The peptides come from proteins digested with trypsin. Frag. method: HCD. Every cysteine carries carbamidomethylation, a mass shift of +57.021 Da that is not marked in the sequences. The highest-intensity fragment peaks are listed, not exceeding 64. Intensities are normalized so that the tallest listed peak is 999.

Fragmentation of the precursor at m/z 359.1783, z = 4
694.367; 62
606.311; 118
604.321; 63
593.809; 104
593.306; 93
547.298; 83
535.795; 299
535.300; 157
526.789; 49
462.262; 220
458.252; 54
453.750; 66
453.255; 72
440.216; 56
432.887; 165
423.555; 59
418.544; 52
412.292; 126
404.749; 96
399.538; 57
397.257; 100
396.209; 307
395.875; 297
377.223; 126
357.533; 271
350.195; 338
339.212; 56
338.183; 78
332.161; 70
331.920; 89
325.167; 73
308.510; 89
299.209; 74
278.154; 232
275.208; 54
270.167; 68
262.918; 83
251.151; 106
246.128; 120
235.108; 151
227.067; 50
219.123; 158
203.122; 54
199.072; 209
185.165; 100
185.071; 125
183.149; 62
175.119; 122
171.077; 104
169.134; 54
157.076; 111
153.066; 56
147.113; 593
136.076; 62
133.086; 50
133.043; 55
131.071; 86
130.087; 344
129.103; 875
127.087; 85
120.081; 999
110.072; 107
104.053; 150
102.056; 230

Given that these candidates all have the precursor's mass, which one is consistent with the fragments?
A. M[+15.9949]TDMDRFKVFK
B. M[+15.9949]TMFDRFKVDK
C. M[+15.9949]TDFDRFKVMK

Answer: C

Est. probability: 99%
Peak labels: 104.05 is imm M; 120.08 is imm F; 129.10 is y1-18; 130.09 is y1-17; 147.11 is y1; 270.17 is y6^3; 278.15 is y2; 308.51 is y7^3; 357.53 is y8^3; 377.22 is y3; 395.88 is y9^3; 396.21 is y9^3+i; 404.75 is y6^2; 453.26 is y7-18^2; 453.75 is y7-17^2; 462.26 is y7^2; 526.79 is y8-18^2; 535.80 is y8^2; 547.30 is int DRFK; 593.31 is y9^2; 593.81 is y9^2+i